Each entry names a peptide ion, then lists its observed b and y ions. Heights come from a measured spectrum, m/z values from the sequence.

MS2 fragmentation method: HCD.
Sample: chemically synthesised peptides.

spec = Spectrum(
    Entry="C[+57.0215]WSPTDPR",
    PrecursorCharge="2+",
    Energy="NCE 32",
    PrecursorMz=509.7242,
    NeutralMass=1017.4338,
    productMz=np.array([175.119,272.172,293.153,347.117,434.149,585.299,672.331,858.410]),
    int=np.array([23,100,6,20,17,40,58,5]),
    ann=["y1","y2","y5²⁺","b2","b3","y5","y6","y7"]
)

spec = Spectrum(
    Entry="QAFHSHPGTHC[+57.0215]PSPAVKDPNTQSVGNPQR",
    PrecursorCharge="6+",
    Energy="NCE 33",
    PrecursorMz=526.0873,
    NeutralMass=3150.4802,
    productMz=np.array([175.119,200.103,200.619,257.640,286.151,303.178,347.171,354.664,367.506,400.230,420.849,453.200,482.211,484.230,493.754,514.273,538.241,550.755,571.295,630.770,652.304,670.363,708.321,722.669,722.812,756.352,757.395,806.857,856.392]),
    int=np.array([16,4,38,2,8,15,3,3,2,100,3,2,14,3,1,15,10,4,82,9,5,6,6,5,5,5,13,5,6]),
    ann=["y1","b2","y3²⁺","y4²⁺","y5²⁺","y2","b3","b6²⁺","b10³⁺","y3","b11³⁺","b12³⁺","b13³⁺","b4","y9²⁺","y4","b15³⁺","b10²⁺","y5","b11²⁺","b18³⁺","y6","b6","b20³⁺","b13²⁺","b21³⁺","y7","b15²⁺","b16²⁺"]
)

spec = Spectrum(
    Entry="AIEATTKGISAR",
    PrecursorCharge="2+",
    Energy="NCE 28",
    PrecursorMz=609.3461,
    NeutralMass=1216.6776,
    productMz=np.array([175.119,185.128,246.156,314.171,316.198,333.188,366.722,385.208,417.246,446.272,452.764,486.256,503.294,517.285,522.290,573.828,631.389,715.398,732.436,772.420,833.484,885.504,904.521,1033.564,1043.573]),
    int=np.array([7,41,2,26,1,11,2,11,9,5,41,8,49,100,1,20,26,3,33,3,37,4,28,38,2]),
    ann=["y1","b2","y2","b3","y6²⁺","y3","y7²⁺","b4","y8²⁺","y4","y9²⁺","b5","y5","y10²⁺","b11²⁺","y11²⁺","y6","b7","y7","b8","y8","b9","y9","y10","b11"]
)

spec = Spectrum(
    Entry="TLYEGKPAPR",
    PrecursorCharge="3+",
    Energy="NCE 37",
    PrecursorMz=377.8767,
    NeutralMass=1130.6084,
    productMz=np.array([175.119,215.139,220.634,272.172,284.682,313.193,343.209,377.714,440.262,459.246,568.357,625.378,754.421,917.484]),
    int=np.array([13,4,5,14,1,1,9,2,100,1,3,31,13,2]),
    ann=["y1","b2","y4²⁺","y2","y5²⁺","y6²⁺","y3","y7²⁺","y4","y8²⁺","y5","y6","y7","y8"]
)

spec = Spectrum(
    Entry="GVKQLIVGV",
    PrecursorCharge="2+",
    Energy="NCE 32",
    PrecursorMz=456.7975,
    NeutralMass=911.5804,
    productMz=np.array([118.086,157.097,175.108,263.671,274.176,285.192,320.213,387.260,413.251,526.335,639.419,738.487,756.498,795.509]),
    int=np.array([44,34,100,1,21,5,1,2,18,54,49,14,9,6]),
    ann=["y1","b2","y2","b5²⁺","y3","b3","b6²⁺","y4","b4","b5","b6","b7","y7","b8"]
)

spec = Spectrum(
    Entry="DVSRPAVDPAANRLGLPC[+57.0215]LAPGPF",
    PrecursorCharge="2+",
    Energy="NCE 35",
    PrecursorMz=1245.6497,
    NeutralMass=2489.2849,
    productMz=np.array([215.103,263.139,302.135,320.160,417.213,458.236,488.250,555.289,626.326,675.350,725.394,760.402,761.365,840.421,858.418,865.471,945.486,1002.028,1008.511,1037.547,1079.548,1188.136,1632.882,1650.878]),
    int=np.array([4,23,1,11,16,17,2,1,3,2,17,1,1,100,2,1,1,2,1,1,1,4,1,34]),
    ann=["b2","y2","b3","y3","y4","b4","y5","b5","b6","b13²⁺","b7","b15²⁺","y7","b8","y8","b17²⁺","b18²⁺","b19²⁺","b10","b20²⁺","b11","y23²⁺","b16","y16"]
)

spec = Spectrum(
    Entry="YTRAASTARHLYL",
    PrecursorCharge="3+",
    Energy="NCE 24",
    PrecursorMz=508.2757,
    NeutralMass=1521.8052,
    productMz=np.array([132.102,295.165,325.666,408.249,437.251,480.767,489.759,545.308,558.289,563.294,614.831,650.326,680.378,696.363,701.409,751.373,772.446,873.494]),
    int=np.array([10,20,1,1,1,1,3,1,28,1,100,1,1,31,1,1,1,1]),
    ann=["y1","y2","b6²⁺","y3","y7²⁺","y8²⁺","b9²⁺","y4","b10²⁺","b5","b11²⁺","b6","y12²⁺","b12²⁺","y5","b7","y6","y7"]
)